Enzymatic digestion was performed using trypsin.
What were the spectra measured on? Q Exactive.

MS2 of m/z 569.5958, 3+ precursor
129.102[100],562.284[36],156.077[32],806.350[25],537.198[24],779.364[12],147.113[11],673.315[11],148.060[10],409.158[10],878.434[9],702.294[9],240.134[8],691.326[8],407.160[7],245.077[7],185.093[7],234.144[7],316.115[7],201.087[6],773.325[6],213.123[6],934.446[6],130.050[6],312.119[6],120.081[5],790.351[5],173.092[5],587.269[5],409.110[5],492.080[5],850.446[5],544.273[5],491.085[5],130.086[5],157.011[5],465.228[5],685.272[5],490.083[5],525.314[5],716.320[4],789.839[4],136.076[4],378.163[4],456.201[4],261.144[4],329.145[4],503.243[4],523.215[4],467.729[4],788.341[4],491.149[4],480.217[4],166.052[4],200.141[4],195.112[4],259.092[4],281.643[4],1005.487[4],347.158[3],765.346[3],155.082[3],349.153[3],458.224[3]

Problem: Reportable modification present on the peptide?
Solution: None to report.

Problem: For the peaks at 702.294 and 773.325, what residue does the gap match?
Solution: Taking the difference yields 71.031, in agreement with alanine (A), residue mass 71.037.

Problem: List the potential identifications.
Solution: KEEAEDAKDEPSGSSK
Chance of being right: 0.99

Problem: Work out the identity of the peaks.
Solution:
mz,ion
129.10,y1-H2O
562.28,y6
806.35,y8
147.11,y1
673.32,y7-H2O
702.29,b6
240.13,b2-H2O
691.33,y7
185.09,b3-H2O++
234.14,y2
316.12,int(AED)
773.33,b7
934.45,y9
587.27,b5
544.27,y6-H2O
130.09,y1-NH3
465.23,y5
685.27,b6-NH3
716.32,y14-H2O++
789.84,y15++
378.16,b7-H2O++
329.15,int(PSGS)
503.24,y10++
467.73,y9++
788.34,y8-H2O
281.64,y6++
1005.49,y10
458.22,b4

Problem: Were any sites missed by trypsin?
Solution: The count is 2, after K1 and K8.

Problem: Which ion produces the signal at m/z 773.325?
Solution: The ion observed at m/z 773.325 is b7. It represents the first 7 residues (KEEAEDA), charge 1+.